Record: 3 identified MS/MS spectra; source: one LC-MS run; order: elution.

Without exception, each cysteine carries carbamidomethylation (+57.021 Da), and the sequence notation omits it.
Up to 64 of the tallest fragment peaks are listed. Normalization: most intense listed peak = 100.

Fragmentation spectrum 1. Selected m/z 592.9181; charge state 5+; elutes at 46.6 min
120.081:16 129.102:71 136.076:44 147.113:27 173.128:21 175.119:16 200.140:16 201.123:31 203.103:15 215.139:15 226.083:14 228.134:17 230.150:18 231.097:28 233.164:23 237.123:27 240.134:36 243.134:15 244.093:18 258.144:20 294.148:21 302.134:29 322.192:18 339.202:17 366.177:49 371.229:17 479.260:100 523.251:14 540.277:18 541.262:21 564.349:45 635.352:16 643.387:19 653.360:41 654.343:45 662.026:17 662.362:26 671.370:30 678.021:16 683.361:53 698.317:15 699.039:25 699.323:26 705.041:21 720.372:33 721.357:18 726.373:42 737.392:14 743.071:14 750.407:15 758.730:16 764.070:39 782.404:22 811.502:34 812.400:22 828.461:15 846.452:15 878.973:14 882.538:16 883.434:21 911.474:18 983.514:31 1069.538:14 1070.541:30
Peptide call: QKVDSLLENLEKIEKEQSKQAVEM(+15.99)K (90%)
Precursor neutral mass: 2959.554 Da
Stretches of unproven order: Q1-L6, N9-E11, I13-K19, Q20-E23
Ions assigned: 120.081 b2-H2O 2+ | 129.102 y1-H2O | 147.113 y1 | 230.150 y2-CH4SO | 240.134 b2-NH3 | 294.148 y2 | 302.134 int(VDS) | 339.202 b3-NH3 | 371.229 int(LEK) | 540.277 b5-H2O | 541.262 b5-NH3 | 653.360 b6-H2O | 654.343 b6-NH3 | 671.370 b6 | 683.361 y17 3+ | 721.357 y6 | 726.373 y18 3+ | 750.407 y13-CH4SO 2+ | 764.070 y19 3+ | 782.404 y13 2+ | 846.452 y14 2+

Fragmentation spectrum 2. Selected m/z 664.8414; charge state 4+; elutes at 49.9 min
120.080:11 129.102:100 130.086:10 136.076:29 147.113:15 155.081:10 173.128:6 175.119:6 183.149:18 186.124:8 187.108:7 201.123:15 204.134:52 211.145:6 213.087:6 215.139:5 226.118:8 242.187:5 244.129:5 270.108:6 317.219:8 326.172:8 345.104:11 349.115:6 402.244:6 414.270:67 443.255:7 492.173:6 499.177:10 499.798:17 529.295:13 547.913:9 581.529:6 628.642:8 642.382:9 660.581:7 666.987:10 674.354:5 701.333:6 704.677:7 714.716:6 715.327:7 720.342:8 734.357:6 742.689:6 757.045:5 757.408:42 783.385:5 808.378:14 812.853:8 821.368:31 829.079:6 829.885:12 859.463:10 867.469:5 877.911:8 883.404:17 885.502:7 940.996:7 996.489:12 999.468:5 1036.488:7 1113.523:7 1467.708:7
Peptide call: (+43.01)-KDNDFIYHDRVPDLKDLDPIGK (99%)
Precursor neutral mass: 2655.336 Da
Stretches of unproven order: D2-I6, H8-D13
Ions assigned: 120.080 imm(F) | 129.102 y1-H2O | 130.086 y1-NH3 | 136.076 imm(Y) | 147.113 y1 | 183.149 int(PI-CO) | 186.124 y2-H2O | 187.108 y2-NH3 | 204.134 y2 | 211.145 int(PI) | 213.087 int(PD) | 242.187 int(LK) | 244.129 int(KD) | 270.108 b2-NH3 | 317.219 y3 | 326.172 int(PDL) | 345.104 int(DND) | 414.270 y4 | 443.255 y8 2+ | 492.173 int(DNDF) | 499.177 b4-NH3 | 499.798 y9 2+ | 529.295 y5 | 642.382 y6 | 660.581 precursor-NH3 4+ | 715.327 b11-NH3 2+ | 757.408 y7 | 821.368 b13-NH3 2+ | 829.079 y21 3+ | 829.885 b13 2+ | 859.463 y15 2+ | 877.911 b14-NH3 2+ | 885.502 y8 | 940.996 y16 2+ | 999.468 b16-NH3 2+ | 1113.523 b18-NH3 2+

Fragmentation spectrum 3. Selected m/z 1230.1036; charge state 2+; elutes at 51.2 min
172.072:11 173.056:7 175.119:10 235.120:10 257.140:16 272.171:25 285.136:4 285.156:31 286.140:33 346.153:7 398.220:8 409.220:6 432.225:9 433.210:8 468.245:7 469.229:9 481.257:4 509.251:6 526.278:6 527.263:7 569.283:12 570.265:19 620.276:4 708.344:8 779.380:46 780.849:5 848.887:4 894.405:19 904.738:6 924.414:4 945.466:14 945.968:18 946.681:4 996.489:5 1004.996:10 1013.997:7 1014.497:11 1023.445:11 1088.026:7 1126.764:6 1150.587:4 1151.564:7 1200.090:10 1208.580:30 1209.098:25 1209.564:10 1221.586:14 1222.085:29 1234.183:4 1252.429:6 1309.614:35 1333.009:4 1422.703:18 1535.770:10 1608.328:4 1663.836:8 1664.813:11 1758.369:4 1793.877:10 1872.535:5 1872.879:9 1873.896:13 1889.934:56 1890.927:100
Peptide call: (+43.01)-QLFHPEQ(+0.98)LITGKEDAANNYAR (90%); or (+43.01)-Q(+0.98)LFHPEQLITGKEDAANNYAR (5%)
The doubt is over which residue is modified.
Precursor neutral mass: 2458.193 Da
Stretches of unproven order: A16-N18, Y19-A20
Ions assigned (top candidate): 172.072 b1 | 175.119 y1 | 235.120 int(HP) | 257.140 int(FH-CO) | 285.136 int(FH) | 285.156 b2 | 398.220 int(LFH) | 409.220 y3 | 432.225 b3 | 469.229 int(PEQ(+0.98)L) | 569.283 b4 | 620.276 y5-NH3 | 708.344 y6 | 779.380 y7 | 894.405 y8 | 924.414 b7 | 945.968 y17 2+ | 1014.497 y18 2+ | 1023.445 y9 | 1088.026 y19 2+ | 1150.587 b9 | 1151.564 y10 | 1208.580 y11 | 1221.586 precursor-NH3 2+ | 1222.085 precursor-NH3 2+ M+1 | 1309.614 y12 | 1422.703 y13 | 1535.770 y14 | 1664.813 y15 | 1793.877 y16 | 1872.879 y17-H2O | 1873.896 y17-NH3 | 1890.927 y17

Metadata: Organism of origin: Homo sapiens. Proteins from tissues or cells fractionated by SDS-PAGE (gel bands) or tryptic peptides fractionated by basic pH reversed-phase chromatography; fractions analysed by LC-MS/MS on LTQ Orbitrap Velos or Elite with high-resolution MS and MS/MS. Digestion of the proteins employed trypsin. Fragmentation technique: HCD.